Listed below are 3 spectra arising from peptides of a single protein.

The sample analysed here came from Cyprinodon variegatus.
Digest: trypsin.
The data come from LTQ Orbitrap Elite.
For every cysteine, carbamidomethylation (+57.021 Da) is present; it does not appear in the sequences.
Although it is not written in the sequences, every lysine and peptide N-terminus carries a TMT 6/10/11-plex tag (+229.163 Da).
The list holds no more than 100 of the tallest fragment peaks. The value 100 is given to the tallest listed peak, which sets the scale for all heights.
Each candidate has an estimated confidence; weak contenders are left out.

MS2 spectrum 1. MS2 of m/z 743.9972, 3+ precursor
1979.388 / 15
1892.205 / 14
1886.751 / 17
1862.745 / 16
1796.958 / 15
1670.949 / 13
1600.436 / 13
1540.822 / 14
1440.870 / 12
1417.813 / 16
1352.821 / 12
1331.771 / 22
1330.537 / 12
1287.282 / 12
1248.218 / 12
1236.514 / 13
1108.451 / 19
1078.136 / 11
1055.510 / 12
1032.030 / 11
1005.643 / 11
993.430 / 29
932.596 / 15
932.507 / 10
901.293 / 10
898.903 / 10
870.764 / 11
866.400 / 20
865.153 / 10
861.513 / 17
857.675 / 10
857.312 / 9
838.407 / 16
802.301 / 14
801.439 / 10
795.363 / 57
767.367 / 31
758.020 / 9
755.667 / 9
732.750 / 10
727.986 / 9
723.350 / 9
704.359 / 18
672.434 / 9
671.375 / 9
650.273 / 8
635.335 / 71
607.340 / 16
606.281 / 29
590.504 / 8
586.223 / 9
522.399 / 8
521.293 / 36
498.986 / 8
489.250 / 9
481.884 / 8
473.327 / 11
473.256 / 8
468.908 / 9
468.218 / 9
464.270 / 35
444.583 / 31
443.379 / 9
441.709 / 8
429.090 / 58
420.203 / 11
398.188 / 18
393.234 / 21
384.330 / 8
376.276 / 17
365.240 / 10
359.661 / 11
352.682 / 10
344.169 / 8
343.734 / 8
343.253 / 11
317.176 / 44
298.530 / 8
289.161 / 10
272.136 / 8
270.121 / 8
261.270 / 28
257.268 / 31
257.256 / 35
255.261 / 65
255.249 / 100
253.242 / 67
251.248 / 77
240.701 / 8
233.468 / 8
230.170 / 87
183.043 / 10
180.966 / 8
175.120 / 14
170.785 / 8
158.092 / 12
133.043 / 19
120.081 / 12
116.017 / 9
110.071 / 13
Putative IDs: {"YAGNCAQQDGSGWWMNR": 0.99}
Annotation: 133.043 imm C(cam), 158.092 y1-NH3, 175.120 y1, 230.170 intact tag, 272.136 y2-NH3, 289.161 y2, 365.240 a1, 393.234 b1, 420.203 y3, 464.270 b2, 521.293 b3, 606.281 y4, 607.340 a4, 635.335 b4, 767.367 a5, 795.363 b5, 838.407 a6, 866.400 b6, 993.430 y8, 1108.451 y9, 1236.514 y10

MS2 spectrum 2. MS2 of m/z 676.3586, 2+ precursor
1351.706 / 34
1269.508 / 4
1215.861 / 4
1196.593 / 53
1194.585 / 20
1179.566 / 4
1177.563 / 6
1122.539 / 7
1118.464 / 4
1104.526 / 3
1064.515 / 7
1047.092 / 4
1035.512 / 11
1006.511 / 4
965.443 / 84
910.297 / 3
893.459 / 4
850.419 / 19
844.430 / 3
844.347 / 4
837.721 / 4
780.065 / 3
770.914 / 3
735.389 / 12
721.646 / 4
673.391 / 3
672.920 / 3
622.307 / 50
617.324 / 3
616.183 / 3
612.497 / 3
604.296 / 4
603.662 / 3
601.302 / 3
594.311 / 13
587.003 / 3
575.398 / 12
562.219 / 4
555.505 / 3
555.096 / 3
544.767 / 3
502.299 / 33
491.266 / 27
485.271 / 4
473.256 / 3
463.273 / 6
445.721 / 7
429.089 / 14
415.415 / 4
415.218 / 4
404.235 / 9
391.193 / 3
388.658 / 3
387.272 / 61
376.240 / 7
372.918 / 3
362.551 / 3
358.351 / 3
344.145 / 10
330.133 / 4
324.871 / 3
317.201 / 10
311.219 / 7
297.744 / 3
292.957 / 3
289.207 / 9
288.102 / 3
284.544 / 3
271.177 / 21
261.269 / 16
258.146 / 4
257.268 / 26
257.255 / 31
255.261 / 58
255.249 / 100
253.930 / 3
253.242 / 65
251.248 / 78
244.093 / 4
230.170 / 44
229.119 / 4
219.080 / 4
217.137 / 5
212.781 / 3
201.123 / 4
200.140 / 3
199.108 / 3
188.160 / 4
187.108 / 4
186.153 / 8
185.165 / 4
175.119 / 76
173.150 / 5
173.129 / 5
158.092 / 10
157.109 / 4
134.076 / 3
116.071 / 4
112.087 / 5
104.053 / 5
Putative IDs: {"SSSMLDDVLR": 0.99}
Annotation: 104.053 imm M, 112.087 imm R-NH3, 157.109 y1-H2O, 158.092 y1-NH3, 175.119 y1, 230.170 intact tag, 271.177 y2-NH3, 289.207 a1, 317.201 b1, 344.145 int LDD, 376.240 a2, 387.272 y3, 404.235 b2, 463.273 a3, 473.256 b3-H2O, 485.271 y4-NH3, 491.266 b3, 502.299 y4, 594.311 a4, 604.296 b4-H2O, 617.324 y5, 622.307 b4, 735.389 b5, 844.430 y7-NH3, 850.419 b6, 965.443 b7, 1035.512 y9, 1064.515 b8, 1351.706 precursor

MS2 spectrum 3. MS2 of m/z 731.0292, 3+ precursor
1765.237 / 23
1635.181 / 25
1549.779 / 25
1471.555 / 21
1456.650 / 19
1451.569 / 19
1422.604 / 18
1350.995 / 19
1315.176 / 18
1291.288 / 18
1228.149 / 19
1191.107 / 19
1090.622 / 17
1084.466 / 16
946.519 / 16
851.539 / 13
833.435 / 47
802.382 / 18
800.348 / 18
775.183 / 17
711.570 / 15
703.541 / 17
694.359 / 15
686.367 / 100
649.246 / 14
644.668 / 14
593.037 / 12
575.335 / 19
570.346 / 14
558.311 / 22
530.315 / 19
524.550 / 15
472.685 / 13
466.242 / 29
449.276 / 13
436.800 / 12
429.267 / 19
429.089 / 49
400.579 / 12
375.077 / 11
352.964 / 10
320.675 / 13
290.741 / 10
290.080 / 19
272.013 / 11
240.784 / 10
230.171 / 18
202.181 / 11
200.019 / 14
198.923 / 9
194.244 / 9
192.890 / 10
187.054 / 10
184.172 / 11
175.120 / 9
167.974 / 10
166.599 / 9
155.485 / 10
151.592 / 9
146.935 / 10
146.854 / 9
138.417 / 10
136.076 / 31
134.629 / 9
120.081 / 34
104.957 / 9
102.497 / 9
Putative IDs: {"AQEQFLVYCEIDSFGR": 0.99}
Annotation: 120.081 imm F, 136.076 imm Y, 175.120 y1, 230.171 intact tag, 429.267 b2, 466.242 y4, 530.315 a3, 558.311 b3, 686.367 b4, 694.359 y6, 833.435 b5, 946.519 b6

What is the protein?
Fibrinogen gamma chain (A0A3Q2FUE5).

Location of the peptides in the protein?
SSSMLDDVLR (106-115), AQEQFLVYCEIDSFGR (194-209), YAGNCAQQDGSGWWMNR (342-358).

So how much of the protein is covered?
43 of 432 residues (10%).